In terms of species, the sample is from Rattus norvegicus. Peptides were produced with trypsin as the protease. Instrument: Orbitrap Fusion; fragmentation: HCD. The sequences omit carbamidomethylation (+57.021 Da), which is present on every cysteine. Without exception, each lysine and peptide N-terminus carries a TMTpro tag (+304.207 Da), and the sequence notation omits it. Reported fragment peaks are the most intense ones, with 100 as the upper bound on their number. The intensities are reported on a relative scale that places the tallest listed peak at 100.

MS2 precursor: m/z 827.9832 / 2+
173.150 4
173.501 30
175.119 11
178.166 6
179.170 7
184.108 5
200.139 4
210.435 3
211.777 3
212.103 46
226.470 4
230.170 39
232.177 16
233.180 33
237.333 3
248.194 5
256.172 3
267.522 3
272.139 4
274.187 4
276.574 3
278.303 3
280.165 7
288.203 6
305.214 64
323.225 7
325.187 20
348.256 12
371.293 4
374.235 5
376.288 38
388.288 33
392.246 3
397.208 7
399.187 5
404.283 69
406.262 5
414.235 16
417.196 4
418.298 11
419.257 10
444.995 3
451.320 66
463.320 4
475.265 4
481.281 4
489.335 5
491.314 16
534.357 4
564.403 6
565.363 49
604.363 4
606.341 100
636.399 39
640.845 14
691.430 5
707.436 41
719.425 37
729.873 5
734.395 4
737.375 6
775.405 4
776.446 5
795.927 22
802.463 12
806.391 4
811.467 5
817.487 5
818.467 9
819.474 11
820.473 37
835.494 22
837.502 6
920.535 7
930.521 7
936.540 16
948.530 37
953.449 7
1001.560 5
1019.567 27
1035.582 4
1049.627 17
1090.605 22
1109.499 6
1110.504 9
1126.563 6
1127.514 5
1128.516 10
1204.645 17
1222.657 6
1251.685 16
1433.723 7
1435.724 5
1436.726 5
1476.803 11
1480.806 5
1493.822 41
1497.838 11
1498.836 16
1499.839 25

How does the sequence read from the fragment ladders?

Given a precursor m/z of 827.9832 and a charge of 2+, the neutral mass equals 1653.952 Da.

Stepping through the y ions from the C-terminus, beginning from water plus a proton (19.018):
y1 451.320: +432.302 = K(+304.21)
y2 565.363: +114.043 = N
y3 636.399: +71.036 = A
y4 707.436: +71.037 = A
y5 835.494: +128.058 = Q
y6 936.540: +101.046 = T
y7 1049.627: +113.087 = L/I
y9 1251.685: +202.058 = a gap that fits A + M, or D + S (order open)
Gap from the last y ion to MH+: 403.27 = V with the terminal +304.21

b series, reading in from the N-terminus, initial value a proton (1.007):
b1 404.283: +403.276 = V with the terminal +304.21
b2 491.314: +87.031 = S
b3 606.341: +115.027 = D
b4 719.425: +113.084 = L/I
b5 820.473: +101.048 = T
b6 948.530: +128.057 = Q
b7 1019.567: +71.037 = A
b8 1090.605: +71.038 = A
b9 1204.645: +114.040 = N
Gap from the last b ion to MH+ - H2O: 432.30 = K(+304.21)

Matched peptide: VSDLTQAANK. Calculated mass: 1653.955 Da. Note that the steps do not separate L from I.

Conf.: 99%
Assignments: 606.341 is b3; 404.283 is b1; 451.320 is y1; 305.214 is tag ion; 565.363 is y2; 707.436 is y4; 636.399 is y3; 376.288 is a1; 719.425 is b4; 820.473 is b5; 948.530 is b6; 1019.567 is b7; 835.494 is y5; 1090.605 is b8; 1049.627 is y7; 1204.645 is b9; 936.540 is y6; 414.235 is LTQA internal; 1251.685 is y9; 491.314 is b2; 802.463 is b5-H2O; 819.474 is prec-NH3²⁺; 818.467 is y5-NH3; 920.535 is a6; 930.521 is b6-H2O; 691.430 is a4; 1001.560 is b7-H2O; 417.196 is SDLT internal; 463.320 is a2